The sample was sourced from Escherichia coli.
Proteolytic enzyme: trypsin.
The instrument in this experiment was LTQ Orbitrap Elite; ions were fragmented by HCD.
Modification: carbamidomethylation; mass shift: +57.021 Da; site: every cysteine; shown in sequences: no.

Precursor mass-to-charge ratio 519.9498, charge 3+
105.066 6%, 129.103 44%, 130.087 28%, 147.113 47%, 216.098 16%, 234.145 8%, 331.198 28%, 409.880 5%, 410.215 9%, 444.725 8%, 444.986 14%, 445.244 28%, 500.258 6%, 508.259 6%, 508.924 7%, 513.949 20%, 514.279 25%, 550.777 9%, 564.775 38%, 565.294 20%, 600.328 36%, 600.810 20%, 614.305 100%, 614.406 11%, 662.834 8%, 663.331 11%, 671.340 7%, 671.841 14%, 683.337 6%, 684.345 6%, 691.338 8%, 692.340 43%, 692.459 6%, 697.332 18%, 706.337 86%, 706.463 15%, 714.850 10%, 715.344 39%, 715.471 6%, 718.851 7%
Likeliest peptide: SQLRATGEREVPSK
Assignment confidence: highly likely, 90%
Intensity explained: 60%; Bonds covered: 6 of 13; Precursor neutral mass: 1556.828 Da
Peak identities: 147.113 y1 | 234.145 y2 | 331.198 y3 | 671.841 y12(2+) | 216.098 b2 | 500.258 b9(2+) | 564.775 b10(2+) | 614.305 b11(2+) | 662.834 b12(2+) | 706.337 b13(2+) | 129.103 y1-18 | 130.087 y1-17 | 663.331 y12-17(2+) | 697.332 b7-17 | 513.949 parent-18(3+) | 514.279 parent-17(3+)